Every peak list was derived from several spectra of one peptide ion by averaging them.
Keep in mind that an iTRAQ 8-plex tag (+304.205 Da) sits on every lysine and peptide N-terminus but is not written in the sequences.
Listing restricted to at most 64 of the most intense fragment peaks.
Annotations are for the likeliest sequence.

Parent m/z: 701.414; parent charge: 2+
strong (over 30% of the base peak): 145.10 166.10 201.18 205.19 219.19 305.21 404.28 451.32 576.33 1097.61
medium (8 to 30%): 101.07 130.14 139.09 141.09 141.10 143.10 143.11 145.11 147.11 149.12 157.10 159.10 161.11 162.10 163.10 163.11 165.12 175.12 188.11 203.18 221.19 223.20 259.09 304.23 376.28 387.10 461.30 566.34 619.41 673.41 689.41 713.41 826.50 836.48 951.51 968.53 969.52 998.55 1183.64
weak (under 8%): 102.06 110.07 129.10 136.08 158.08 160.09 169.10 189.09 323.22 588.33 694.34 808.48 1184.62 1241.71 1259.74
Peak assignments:
| m/z | ion |
|---|---|
| 305.21 | whole tag |
| 376.28 | a1 |
| 404.28 | b1 |
| 451.32 | y1 |
| 461.30 | b2 |
| 566.34 | y2 |
| 576.33 | b3 |
| 689.41 | b4 |
| 713.41 | y3 |
| 808.48 | y4-H2O |
| 826.50 | y4 |
| 836.48 | b5 |
| 951.51 | b6 |
| 998.55 | y6 |
Plausible peptides:
- VGDLFDK (secure, 99%)
Molecular formula: C50[13C]14H104N14[15N]2O18
Matched intensity: 30%
Source protein: Adenylosuccinate synthetase (purA, P0A7D4)
Protein positions: 149-155
Protein's organism: Escherichia coli
Residues the ladder does not order: none

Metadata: The sample was sourced from Escherichia coli. Precursor fragmentation: HCD.